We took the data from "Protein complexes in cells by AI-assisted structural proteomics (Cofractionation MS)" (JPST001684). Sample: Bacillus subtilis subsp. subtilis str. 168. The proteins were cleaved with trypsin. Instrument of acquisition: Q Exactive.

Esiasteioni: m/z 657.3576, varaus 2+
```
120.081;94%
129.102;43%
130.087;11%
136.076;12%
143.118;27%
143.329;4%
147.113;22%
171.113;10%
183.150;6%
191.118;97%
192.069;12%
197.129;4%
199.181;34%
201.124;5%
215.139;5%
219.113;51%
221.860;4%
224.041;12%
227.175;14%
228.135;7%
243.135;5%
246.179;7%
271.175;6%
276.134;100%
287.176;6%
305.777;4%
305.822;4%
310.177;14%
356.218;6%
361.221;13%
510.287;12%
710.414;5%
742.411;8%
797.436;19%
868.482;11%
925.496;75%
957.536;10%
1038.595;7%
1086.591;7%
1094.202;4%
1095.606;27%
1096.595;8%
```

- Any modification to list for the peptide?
  Modifications to report: none.

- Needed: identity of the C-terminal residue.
  Lysine (K).

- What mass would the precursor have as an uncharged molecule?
  First m/z − 1.00728, then × 2: 1312.701 Da.

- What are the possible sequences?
  AFGLGASSLSLYK
Assignment confidence: 99%

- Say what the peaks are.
  imm. F = 120.08 | y1-H2O = 129.10 | y1-NH3 = 130.09 | imm. Y = 136.08 | int(GL-CO) = 143.12 | y1 = 147.11 | int(GL) = 171.11 | a2 = 191.12 | int(SL) = 201.12 | b2 = 219.11 | int(GLG) = 228.14 | b3 = 276.13 | y2 = 310.18 | y4 = 510.29 | y6 = 710.41 | y7 = 797.44 | y8 = 868.48 | y9 = 925.50 | y10 = 1038.60 | y11 = 1095.61

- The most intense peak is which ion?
  Peak at m/z 276.134, assigned b3: the first 3 residues (AFG), charge 1+.

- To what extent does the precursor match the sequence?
  That is an error of -1.6 ppm, since the calculated m/z is 657.3586.

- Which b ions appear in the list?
  b2 and b3.